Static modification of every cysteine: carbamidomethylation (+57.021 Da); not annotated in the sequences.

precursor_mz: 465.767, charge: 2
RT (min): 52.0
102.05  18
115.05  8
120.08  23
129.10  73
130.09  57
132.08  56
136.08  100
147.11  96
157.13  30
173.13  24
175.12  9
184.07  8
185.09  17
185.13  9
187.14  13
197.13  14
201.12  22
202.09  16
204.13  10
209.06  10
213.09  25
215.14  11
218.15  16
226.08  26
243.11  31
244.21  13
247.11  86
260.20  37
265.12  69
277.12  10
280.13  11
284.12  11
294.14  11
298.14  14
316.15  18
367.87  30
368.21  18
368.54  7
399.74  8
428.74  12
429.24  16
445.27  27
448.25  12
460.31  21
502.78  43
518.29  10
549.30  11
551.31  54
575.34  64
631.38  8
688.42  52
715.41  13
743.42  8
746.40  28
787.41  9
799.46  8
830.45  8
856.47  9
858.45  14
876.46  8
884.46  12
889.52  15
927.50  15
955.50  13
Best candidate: NQIDSILK - firm
Modifications: none | Theoretical neutral mass: 929.5182 Da | Backbone bonds with an ion: 5 of 7 | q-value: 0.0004 | Source protein: LIM zinc finger domain containing protein (EHI_161940, C4M6N7) | Position in protein: 127-134 | Order not fixed by the main ion series: N1-Q2, S5-I6
Explained peaks:
y1+ 147.11
y1-H2O+ 129.10
y5+ 575.34
y1-NH3+ 130.09
y6+ 688.42
y2+ 260.20
b2+ 243.11
b2-NH3+ 226.08
y4+ 460.31
int. IDS 316.15
int. IDSI 429.24
int. IDS-H2O 298.14
y7-H2O++ 399.74
y7-NH3+ 799.46

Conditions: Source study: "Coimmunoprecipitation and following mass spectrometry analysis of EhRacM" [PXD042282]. Sample: Entamoeba histolytica HM-1:IMSS. Sample conditions: strain: HM-1:IMSS; material: trophozoites; genotype: HA-EhRacM overexpression; treatment: DSP crosslinking; medium: BIS medium; extract: anti-HA co-immunoprecipitation eluate. The digest was prepared with trypsin. Source instrument: Orbitrap Fusion Lumos.